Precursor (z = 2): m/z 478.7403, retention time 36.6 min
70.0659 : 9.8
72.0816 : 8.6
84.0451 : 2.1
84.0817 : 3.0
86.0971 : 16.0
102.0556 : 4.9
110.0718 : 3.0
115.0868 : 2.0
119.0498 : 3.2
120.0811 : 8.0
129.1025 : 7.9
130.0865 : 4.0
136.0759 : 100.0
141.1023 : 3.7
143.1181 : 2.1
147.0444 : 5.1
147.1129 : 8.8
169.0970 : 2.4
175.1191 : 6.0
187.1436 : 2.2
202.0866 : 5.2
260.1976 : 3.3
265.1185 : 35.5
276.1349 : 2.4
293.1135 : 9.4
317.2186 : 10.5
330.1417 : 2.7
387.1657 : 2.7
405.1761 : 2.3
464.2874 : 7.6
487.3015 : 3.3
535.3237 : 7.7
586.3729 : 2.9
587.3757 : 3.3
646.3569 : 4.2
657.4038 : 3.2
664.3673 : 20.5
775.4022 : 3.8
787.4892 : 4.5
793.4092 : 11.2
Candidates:
1) YEEAFGLK, almost certain
Mods: none
Chemical formula: C45H65N9O14
Error: +1.0 ppm
Matched intensity: 78%
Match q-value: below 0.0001
Organism: Frankia alni
Observed mass: 955.466 Da
Order not fixed by the main ion series: none
Marked peaks:
147.11  y1
260.20  y2
317.22  y3
464.29  y4
535.32  y5
664.37  y6
793.41  y7
293.11  b2
129.10  y1-18
130.09  y1-17
646.36  y6-18
775.40  y7-18
265.12  a2
276.13  AFG internal
405.18  EAFG internal
84.05  imm E-18
84.08  imm K-17
86.10  imm L/I
102.06  imm E
120.08  imm F
136.08  imm Y

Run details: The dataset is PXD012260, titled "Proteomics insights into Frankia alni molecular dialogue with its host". Origin (species): Frankia alni ACN14a. Sample details: strain: ACN14a. The digest was prepared with trypsin. The mass spectrometer used for acquisition was Q Exactive.